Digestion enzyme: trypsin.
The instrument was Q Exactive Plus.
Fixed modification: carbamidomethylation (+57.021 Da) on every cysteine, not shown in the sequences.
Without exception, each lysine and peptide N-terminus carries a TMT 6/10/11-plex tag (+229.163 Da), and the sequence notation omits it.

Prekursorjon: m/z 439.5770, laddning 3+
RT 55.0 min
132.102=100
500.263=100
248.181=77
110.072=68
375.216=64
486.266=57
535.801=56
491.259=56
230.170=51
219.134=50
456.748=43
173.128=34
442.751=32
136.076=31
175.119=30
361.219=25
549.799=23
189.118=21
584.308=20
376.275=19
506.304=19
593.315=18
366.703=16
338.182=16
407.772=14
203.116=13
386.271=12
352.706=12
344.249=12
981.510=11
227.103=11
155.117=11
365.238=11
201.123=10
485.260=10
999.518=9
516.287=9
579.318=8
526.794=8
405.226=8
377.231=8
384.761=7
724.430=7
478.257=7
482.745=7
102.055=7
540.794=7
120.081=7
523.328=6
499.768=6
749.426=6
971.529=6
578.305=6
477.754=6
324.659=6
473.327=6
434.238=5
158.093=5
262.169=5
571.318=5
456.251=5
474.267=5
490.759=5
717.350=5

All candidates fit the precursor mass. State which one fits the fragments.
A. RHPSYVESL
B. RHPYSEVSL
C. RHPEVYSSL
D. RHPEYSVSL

D fits best.

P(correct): 0.99
Fragment assignments:
mz,ion
102.055,imm(E)
110.072,imm(H)
132.102,y1
136.076,imm(Y)
201.123,y2-H2O
219.134,y2
227.103,int PE
230.170,tag ion
262.169,b2++
366.703,b4-NH3++
375.216,b4++
386.271,b1
456.748,b5++
491.259,b6-H2O++
500.263,b6++
506.304,b2-NH3
523.328,b2
540.794,b7-H2O++
549.799,b7++
584.308,b8-H2O++
593.315,b8++
749.426,b4
971.529,a6
981.510,b6-H2O
999.518,b6